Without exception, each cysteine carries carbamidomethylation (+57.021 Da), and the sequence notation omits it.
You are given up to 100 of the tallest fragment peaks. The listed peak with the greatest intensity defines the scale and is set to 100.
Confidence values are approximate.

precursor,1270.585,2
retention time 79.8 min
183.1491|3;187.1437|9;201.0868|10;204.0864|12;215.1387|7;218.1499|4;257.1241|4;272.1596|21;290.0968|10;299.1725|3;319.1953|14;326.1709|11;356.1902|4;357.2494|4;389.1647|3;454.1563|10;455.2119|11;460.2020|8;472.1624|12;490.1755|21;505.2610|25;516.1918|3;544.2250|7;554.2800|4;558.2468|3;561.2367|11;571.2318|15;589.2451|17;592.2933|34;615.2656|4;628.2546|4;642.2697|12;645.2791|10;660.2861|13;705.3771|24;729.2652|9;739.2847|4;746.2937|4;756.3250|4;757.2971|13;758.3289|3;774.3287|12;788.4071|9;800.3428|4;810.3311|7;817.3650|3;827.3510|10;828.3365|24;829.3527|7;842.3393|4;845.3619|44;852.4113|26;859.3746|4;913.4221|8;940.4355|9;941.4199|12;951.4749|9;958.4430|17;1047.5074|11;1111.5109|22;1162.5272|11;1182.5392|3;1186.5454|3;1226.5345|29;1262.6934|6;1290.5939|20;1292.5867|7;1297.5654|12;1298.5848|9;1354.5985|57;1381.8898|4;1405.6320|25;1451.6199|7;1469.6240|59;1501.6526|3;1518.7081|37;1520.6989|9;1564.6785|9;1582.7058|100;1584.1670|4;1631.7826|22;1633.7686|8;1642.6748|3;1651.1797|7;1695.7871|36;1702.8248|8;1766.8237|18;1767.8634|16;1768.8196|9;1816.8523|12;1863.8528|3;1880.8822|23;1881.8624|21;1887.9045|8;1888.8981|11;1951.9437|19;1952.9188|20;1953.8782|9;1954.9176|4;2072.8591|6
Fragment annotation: 218.1499 -> y2 | 319.1953 -> y3 | 505.2610 -> y5 | 592.2933 -> y6 | 705.3771 -> y7 | 852.4113 -> y8 | 951.4749 -> y9 | 1111.5109 -> y10 | 1226.5345 -> y11 | 1297.5654 -> y12 | 1354.5985 -> y13 | 1469.6240 -> y14 | 1582.7058 -> y15 | 1695.7871 -> y16 | 1766.8237 -> y17 | 1880.8822 -> y18 | 201.0868 -> b2 | 490.1755 -> b5 | 589.2451 -> b6 | 660.2861 -> b7 | 774.3287 -> b8 | 845.3619 -> b9 | 958.4430 -> b10 | 1186.5454 -> b12 | 1047.5074 -> y10-CH4SO | 1290.5939 -> y13-CH4SO | 1405.6320 -> y14-CH4SO | 1451.6199 -> y14-H2O | 1518.7081 -> y15-CH4SO | 1564.6785 -> y15-H2O | 1631.7826 -> y16-CH4SO | 1702.8248 -> y17-CH4SO | 1863.8528 -> y18-NH3 | 1887.9045 -> y19-CH4SO | 472.1624 -> b5-H2O | 571.2318 -> b6-H2O | 642.2697 -> b7-H2O | 757.2971 -> b8-NH3 | 827.3510 -> b9-H2O | 828.3365 -> b9-NH3 | 940.4355 -> b10-H2O | 941.4199 -> b10-NH3 | 817.3650 -> a9 | 257.1241 -> ANA internal | 290.0968 -> SSD internal | 299.1725 -> NAI internal | 356.1902 -> VANA internal | 389.1647 -> SSDV internal | 1888.8981 -> y19-CH4SO isotope
Proposed sequence: AESSDVANAILDGADCVM[Oxidation]LSGETAK
Probability correct: 0.90
Modified residues: oxidation on M18
Calculated monoisotopic mass: 2539.1418 Da
Bonds covered: 19 of 24
Residues the ladder does not order: A1-E2, S3-D5, G21-E22, A24-K25

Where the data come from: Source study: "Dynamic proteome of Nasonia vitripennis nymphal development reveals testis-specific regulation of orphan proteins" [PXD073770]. The sample originates from Nasonia vitripennis. The digesting enzyme was trypsin. Instrument of acquisition: Q Exactive HF.